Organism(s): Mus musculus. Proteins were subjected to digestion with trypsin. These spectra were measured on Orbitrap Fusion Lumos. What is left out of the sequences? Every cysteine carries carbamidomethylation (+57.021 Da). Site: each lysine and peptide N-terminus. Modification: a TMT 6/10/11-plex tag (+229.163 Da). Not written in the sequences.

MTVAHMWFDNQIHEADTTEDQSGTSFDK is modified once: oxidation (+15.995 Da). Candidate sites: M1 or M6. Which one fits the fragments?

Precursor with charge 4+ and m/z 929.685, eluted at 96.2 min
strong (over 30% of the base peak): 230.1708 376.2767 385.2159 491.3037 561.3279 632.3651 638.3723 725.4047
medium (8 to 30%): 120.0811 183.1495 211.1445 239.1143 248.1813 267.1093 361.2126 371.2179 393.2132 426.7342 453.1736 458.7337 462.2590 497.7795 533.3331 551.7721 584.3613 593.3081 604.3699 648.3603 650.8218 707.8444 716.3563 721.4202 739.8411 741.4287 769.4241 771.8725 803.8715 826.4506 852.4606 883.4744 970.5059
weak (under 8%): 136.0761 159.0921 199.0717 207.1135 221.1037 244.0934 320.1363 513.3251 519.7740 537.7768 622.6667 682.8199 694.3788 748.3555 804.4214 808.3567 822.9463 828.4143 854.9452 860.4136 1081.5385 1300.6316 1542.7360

The evidence from b5(2+) at 385.2159, b3 at 561.3279 and b4 at 632.3651 fits M6 and not M1. MTVAHM[+15.9949]WFDNQIHEADTTEDQSGTSFDK, with M6 as the site.

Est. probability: 0.99
What each peak is: {"y1": 376.2767, "b4": 632.3651, "cleaved tag": 230.1708, "b5(2+)": 385.2159, "y2": 491.3037, "y4": 725.4047, "y3": 638.3723, "b3": 561.3279, "b5": 769.4241, "b6(2+)": 458.7337, "HE internal": 267.1093, "y6": 883.4744, "b2": 462.2590, "y7": 970.5059, "b11(2+)": 803.8715, "HEAD internal": 453.1736, "b6-64": 852.4606, "imm F": 120.0811, "y5": 826.4506, "a5": 741.4287, "b1": 361.2126, "b10(2+)": 739.8411, "a3": 533.3331, "a4": 604.3699, "HE-28 internal": 239.1143, "b7(2+)": 551.7721, "b12(2+)": 860.4136, "DQ internal": 244.0934, "imm W": 159.0921, "b11-64": 1542.7360, "y8-17": 1081.5385, "b9-64": 1300.6316, "b9(2+)": 682.8199}